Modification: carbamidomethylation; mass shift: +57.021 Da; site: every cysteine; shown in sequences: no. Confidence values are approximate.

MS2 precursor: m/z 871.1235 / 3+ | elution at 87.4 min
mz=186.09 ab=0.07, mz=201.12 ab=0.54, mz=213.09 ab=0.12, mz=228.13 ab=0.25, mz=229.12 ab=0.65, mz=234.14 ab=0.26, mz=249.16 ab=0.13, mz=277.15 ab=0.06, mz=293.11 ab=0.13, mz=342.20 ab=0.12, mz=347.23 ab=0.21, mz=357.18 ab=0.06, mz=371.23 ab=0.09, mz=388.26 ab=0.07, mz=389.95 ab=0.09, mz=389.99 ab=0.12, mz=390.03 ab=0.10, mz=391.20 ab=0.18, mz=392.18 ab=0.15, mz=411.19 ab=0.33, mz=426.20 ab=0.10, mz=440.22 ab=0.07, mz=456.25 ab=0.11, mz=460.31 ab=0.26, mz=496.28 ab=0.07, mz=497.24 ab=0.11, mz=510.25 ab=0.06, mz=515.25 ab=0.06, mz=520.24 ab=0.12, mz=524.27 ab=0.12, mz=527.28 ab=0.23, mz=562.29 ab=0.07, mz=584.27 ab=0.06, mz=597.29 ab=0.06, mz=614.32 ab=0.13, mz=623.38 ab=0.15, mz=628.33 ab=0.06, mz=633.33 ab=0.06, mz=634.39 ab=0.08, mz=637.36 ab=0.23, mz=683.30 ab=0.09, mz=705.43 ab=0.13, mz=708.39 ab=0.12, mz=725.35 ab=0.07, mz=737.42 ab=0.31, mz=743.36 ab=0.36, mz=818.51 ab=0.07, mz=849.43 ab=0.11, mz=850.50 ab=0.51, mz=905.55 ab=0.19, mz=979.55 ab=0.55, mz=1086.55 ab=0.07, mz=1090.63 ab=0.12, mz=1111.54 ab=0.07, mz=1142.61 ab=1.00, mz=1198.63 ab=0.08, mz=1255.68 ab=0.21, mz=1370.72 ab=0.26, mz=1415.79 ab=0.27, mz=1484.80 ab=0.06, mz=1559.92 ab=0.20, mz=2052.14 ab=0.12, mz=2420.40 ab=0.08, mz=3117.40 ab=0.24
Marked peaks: 186.09 int(NA), 201.12 a2, 228.13 int(LN), 229.12 b2, 234.14 y2, 249.16 int(IY-28), 277.15 int(IY), 293.11 int(YE), 342.20 b3, 347.23 y3, 357.18 int(EIN), 391.20 int(INY), 392.18 int(DIY), 456.25 b4, 460.31 y4, 515.25 int(PSSATA), 520.24 int(YEIN), 527.28 b5, 597.29 b6-17, 614.32 b6, 623.38 y5, 737.42 y6, 850.50 y7, 979.55 y8, 1142.61 y9, 1255.68 y10, 1370.72 y11
Candidate: DLLNASPSSATALDIYEINYLLSK (confidence 0.99)
PTMs: none | Formula: C117H187N27O40 | Theoretical neutral mass: 2610.3429 Da | Error: +2.2 ppm | Share of listed intensity explained: 60% | Bond coverage: 15 of 23 | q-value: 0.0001 | From protein: CBS domain protein (FUT82_10770, A0A0B7H1T4) | Protein positions: 52-75 | Order not shown by the fragments: D1-L2, P7-L13, S23-K24

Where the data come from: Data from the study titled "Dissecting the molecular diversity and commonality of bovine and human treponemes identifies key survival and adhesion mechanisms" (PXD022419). The sample: organism: Treponema phagedenis; material: cell pellet. Proteins were proteolysed with trypsin. Note that the instrument was Q Exactive.